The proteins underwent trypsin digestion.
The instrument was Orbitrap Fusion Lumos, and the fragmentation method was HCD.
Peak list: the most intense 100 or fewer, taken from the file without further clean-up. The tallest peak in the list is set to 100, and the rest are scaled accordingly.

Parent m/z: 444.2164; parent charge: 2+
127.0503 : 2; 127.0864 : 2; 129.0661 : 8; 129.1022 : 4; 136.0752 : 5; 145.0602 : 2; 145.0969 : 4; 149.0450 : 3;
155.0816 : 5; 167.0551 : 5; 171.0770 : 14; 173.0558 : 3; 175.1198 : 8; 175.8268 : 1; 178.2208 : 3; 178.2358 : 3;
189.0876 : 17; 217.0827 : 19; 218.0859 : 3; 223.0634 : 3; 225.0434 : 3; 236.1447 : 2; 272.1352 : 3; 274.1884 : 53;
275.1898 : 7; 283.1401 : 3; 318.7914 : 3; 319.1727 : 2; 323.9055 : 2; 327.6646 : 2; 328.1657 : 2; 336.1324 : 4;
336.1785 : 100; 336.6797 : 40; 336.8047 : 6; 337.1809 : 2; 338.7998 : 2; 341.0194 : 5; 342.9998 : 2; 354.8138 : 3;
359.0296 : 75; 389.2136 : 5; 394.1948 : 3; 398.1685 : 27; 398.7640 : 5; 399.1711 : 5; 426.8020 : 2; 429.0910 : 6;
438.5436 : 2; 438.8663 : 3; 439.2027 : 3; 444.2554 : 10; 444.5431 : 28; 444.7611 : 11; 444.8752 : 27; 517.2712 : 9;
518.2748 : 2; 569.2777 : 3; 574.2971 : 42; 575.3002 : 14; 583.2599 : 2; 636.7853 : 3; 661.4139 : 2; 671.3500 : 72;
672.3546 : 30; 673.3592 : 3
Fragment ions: int. PG-CO at 127.0864, int. PG at 155.0816, y_1 at 175.1198, a_2 at 189.0876, b_2 at 217.0827, b_2 13C at 218.0859, y_2 at 274.1884, y_2 13C at 275.1898, int. PGQ at 283.1401, y_6-NH3++ at 327.6646, y_6++ at 336.1785, y_6++ 13C at 336.6797, y_6++ 13C2 at 337.1809, y_3 at 389.2136, int. DPGQ at 398.1685, int. DPGQ 13C at 399.1711, y_4 at 517.2712, y_4 13C at 518.2748, y_5 at 574.2971, y_5 13C at 575.3002, y_6 at 671.3500, y_6 13C at 672.3546, y_6 13C2 at 673.3592
ID: TDPGQDVR
Posterior probability: 99%
Formula: C35H58N12O15 | Precursor mass error: +4.3 ppm | Explained intensity: 62% | Cleavages seen: 6 of 7 | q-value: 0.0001 | Neutral mass: 886.418 Da | Order not shown by the fragments: T1-D2